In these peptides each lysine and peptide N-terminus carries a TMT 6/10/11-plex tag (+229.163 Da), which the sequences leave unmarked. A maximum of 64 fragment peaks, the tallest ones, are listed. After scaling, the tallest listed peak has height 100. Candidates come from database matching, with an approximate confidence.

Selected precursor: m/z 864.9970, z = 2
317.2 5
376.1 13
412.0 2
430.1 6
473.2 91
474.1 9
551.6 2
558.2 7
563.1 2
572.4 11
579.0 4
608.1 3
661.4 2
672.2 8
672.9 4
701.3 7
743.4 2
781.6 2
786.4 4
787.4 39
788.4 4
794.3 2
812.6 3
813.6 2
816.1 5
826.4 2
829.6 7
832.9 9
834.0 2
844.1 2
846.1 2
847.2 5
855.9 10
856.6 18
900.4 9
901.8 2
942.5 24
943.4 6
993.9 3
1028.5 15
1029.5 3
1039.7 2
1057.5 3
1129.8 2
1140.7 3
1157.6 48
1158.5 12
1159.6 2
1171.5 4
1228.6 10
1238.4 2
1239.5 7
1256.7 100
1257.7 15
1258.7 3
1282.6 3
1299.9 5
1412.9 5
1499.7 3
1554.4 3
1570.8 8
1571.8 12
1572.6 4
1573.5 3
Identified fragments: 376.1 = y1 | 473.2 = y2 | 572.4 = y3 | 701.3 = y4 | 829.6 = y5 | 942.5 = y6 | 1057.5 = y7 | 1171.5 = y8 | 1412.9 = y10 | 317.2 = b1 | 430.1 = b2 | 558.2 = b3 | 672.2 = b4 | 787.4 = b5 | 900.4 = b6 | 1028.5 = b7 | 1157.6 = b8 | 1256.7 = b9 | 1039.7 = y7-18 | 1282.6 = y9-17 | 1239.5 = b9-17 | 1228.6 = a9 | 855.9 = parent-18^2 | 474.1 = y2 M+1 | 788.4 = b5 M+1 | 943.4 = y6 M+1 | 1029.5 = b7 M+1 | 1158.5 = b8 M+1 | 1257.7 = b9 M+1
Proposed sequence: SLQNDLQEVPK [0.99]
Mods: only the fixed ones | Calculated monoisotopic mass: 1727.9823 Da | Share of listed intensity explained: 78% | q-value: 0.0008 | Organism: Homo sapiens | Neutral mass: 1727.979 Da | Specificity: one end was not made by the enzyme | Order not fixed by the main ion series: none

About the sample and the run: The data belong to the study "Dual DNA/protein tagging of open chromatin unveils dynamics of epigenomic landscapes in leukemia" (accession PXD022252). Species sampled: Homo sapiens. The digestion used trypsin. Instrument: LTQ Orbitrap (fragmentation by CID). The fragment scans are low resolution (about ±0.5 m/z).